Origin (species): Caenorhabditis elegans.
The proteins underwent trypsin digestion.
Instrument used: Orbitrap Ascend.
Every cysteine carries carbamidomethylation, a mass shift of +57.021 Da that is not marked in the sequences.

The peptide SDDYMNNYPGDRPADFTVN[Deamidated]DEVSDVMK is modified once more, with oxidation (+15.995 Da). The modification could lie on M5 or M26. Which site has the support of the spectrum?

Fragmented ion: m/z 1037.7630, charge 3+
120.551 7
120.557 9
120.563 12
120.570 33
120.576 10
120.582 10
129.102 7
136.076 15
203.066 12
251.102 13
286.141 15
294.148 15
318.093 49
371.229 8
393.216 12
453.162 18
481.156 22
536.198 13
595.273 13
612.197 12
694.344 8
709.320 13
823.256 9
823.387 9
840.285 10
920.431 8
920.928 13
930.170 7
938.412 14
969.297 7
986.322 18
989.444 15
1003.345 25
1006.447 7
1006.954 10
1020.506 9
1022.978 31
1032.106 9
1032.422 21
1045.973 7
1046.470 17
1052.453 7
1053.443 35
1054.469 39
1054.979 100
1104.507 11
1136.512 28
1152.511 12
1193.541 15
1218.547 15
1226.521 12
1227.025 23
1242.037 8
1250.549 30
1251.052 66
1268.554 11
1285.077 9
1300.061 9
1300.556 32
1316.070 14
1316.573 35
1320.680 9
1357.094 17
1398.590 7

The site of modification is M26; the peptide is SDDYMNNYPGDRPADFTVN[Deamidated]DEVSDVM[Oxidation]K. The ion evidence from y9 at 1053.443, y19 2+ at 1054.979 and y22 2+ at 1250.549 matches a modified M26 and not a modification on M5.

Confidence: 0.98
Labelled peaks: {"y1-H2O": 129.10, "imm Y": 136.08, "b2": 203.07, "y2": 294.15, "b3": 318.09, "y3": 393.22, "a4": 453.16, "b4": 481.16, "y5": 595.27, "b5": 612.20, "y6": 694.34, "b7-NH3": 823.26, "y7": 823.39, "b7": 840.29, "y16 2+": 920.43, "y16 2+ M+1": 920.93, "y8": 938.41, "b8-NH3": 986.32, "y9-CH4SO": 989.44, "b8": 1003.35, "y18 2+": 1006.45, "y18 2+ M+1": 1006.95, "y19-CH4SO 2+": 1022.98, "y19-H2O 2+": 1045.97, "y19-NH3 2+": 1046.47, "y9": 1053.44, "y19 2+": 1054.98, "y20-CH4SO 2+": 1104.51, "y20 2+": 1136.51, "y10": 1152.51, "y22-CH4SO 2+": 1218.55, "y22-NH3 2+": 1242.04, "y22 2+": 1250.55, "y22 2+ M+1": 1251.05, "y23 2+": 1316.07, "y23 2+ M+1": 1316.57}